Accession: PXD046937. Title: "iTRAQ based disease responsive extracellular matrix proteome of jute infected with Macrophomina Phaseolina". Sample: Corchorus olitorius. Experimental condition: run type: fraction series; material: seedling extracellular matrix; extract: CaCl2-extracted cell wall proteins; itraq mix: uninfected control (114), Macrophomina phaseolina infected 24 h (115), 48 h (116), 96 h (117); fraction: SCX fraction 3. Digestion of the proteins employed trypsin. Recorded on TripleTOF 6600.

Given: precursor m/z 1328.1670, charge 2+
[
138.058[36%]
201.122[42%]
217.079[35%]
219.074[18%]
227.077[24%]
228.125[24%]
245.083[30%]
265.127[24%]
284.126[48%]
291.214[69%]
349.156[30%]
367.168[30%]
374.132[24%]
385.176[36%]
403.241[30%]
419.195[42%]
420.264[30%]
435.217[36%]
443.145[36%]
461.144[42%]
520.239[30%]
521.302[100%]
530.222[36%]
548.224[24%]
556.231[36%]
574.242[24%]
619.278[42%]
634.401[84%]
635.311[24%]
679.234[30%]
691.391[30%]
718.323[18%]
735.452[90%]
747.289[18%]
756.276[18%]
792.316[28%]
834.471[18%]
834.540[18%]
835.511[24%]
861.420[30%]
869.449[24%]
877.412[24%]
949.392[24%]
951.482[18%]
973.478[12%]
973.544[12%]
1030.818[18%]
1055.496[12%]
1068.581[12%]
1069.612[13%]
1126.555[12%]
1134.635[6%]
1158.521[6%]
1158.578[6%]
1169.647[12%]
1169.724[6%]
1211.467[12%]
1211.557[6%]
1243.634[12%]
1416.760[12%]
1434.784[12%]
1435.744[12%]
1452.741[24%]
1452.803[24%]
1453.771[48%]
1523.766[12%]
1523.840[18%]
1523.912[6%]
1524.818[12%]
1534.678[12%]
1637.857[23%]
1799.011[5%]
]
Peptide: ISMSEEDLLNAPGETYAVTLTEK[iTRAQ4plex] (confidence 0.75)
Annotation:
201.122,b2
291.214,y1
419.195,b4
420.264,y2
521.302,y3
530.222,b5-H2O
634.401,y4
792.316,b7
1169.647,y9
1434.784,y12-H2O
1435.744,y12-NH3
1452.741,y12
1637.857,y14